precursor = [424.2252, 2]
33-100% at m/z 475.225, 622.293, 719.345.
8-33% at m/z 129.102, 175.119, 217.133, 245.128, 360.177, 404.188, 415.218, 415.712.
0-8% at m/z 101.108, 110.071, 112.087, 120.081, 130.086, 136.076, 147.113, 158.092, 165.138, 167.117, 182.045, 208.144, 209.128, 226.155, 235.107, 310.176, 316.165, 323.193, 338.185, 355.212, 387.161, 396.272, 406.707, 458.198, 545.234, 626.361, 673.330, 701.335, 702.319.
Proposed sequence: KPFAGGDR
Certainty: 99%
Alternative assignments: none found
PTMs: none
Chemical formula: C37H58N12O11
Theoretical neutral mass: 846.4348 Da
Precursor error: +1.2 ppm
Matched intensity: 80%
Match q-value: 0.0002
Organism: Homo sapiens
Measured neutral mass: 846.436 Da
Residues whose order the peaks leave open: G5-D7
Annotation:
175.12	y1
404.19	y4
475.23	y5
622.29	y6
719.35	y7
360.18	y7^2
226.16	b2
673.33	b7
158.09	y1-17
387.16	y4-17
458.20	y5-17
701.34	y7-18
702.32	y7-17
208.14	b2-18
209.13	b2-17
355.21	b3-18
101.11	a1
415.22	precursor-18^2
415.71	precursor-17^2
217.13	PF-28 internal
245.13	PF internal
316.17	PFA internal
545.23	PFAGGD internal
112.09	immonium R-17
120.08	immonium F

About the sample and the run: Sample from Homo sapiens. Recorded for this sample: material: right atrium biopsy; clinical group: mitral valve regurgitation; fraction: 1. Digestion of the proteins employed trypsin. Acquired on Q Exactive with HCD.